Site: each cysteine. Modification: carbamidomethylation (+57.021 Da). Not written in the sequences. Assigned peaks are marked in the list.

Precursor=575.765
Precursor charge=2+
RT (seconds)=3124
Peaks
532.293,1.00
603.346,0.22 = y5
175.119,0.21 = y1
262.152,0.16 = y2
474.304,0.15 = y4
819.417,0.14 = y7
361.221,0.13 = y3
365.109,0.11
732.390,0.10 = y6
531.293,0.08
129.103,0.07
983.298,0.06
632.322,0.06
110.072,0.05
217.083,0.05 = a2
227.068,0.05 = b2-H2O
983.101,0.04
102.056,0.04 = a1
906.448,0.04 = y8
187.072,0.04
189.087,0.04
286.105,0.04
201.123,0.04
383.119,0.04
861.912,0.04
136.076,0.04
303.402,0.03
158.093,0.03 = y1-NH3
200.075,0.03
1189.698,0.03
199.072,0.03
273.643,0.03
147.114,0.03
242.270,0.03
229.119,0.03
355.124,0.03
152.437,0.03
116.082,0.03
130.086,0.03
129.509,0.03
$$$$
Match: EN[+0.9840]SSEELVSR [0.99]
Elemental formula: C45H75N13O22
Matched intensity: 38%
Backbone bonds with an ion: 8 of 9
From protein: ATP-binding cassette sub-family C member 6 (ABCC6, O95255)
Location: 242-251
Taxon: Homo sapiens

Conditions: The sample was prepared from Homo sapiens. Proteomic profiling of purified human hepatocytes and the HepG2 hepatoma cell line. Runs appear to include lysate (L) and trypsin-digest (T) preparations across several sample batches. The peptides come from proteins digested with trypsin. The fragments were produced by HCD.